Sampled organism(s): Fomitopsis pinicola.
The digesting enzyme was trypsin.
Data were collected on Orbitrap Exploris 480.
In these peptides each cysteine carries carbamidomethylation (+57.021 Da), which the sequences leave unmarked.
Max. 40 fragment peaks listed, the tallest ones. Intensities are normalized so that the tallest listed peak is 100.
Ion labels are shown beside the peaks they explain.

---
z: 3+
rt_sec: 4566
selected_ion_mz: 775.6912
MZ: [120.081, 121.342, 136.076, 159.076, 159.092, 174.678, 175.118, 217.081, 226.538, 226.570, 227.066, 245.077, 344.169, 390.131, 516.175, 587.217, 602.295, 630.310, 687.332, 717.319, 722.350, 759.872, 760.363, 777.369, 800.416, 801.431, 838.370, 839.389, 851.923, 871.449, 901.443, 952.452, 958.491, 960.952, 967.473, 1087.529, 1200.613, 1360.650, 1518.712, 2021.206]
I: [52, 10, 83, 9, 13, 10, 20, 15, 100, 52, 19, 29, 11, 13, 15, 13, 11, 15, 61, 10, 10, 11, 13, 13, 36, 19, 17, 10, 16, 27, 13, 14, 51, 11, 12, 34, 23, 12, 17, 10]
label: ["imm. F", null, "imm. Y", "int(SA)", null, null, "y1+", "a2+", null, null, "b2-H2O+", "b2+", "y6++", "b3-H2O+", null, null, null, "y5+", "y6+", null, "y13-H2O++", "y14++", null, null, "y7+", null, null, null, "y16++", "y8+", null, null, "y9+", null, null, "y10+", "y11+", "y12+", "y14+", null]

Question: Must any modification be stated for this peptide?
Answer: The answer is no.

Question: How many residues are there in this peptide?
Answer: 22 amino acid residues.

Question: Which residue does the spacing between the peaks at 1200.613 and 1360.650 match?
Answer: Gap 160.037: cysteine (C) with carbamidomethylation, residue mass 160.031.

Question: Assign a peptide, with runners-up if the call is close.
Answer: EDYGSAALGTCLESAIGGNHFR - secure